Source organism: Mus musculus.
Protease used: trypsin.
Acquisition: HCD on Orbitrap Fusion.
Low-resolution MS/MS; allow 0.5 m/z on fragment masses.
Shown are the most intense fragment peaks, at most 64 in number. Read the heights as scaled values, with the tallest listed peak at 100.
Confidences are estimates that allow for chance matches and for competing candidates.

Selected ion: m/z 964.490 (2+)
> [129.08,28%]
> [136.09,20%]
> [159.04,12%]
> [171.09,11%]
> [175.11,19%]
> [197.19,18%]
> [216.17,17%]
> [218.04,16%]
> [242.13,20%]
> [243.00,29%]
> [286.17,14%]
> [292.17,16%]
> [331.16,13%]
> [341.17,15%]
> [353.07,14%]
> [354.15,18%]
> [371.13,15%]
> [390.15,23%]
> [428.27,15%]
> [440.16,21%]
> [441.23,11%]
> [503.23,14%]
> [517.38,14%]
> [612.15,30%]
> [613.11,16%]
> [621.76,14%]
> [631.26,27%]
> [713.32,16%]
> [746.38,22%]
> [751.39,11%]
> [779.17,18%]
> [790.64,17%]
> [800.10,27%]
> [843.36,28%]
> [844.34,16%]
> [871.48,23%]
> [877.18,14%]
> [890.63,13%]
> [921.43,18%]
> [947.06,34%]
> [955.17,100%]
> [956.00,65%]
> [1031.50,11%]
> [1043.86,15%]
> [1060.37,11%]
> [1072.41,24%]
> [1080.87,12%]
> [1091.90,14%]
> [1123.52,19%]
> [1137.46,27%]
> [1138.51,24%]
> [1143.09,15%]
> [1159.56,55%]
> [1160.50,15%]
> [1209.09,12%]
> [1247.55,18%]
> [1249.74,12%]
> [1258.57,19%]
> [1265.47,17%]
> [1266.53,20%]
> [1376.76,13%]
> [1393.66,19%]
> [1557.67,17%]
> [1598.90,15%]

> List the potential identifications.
NGASPNEVSSNGTTPLAIAK (prob. 99%)

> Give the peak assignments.
129.08 (y1-18) | 218.04 (y2) | 243.00 (b3) | 331.16 (y3) | 713.32 (y7) | 751.39 (y15^2) | 800.10 (y16^2) | 843.36 (y17^2) | 871.48 (y9) | 955.17 (parent-18^2) | 1072.41 (y11) | 1159.56 (y12) | 1160.50 (y12 iso1) | 1258.57 (y13)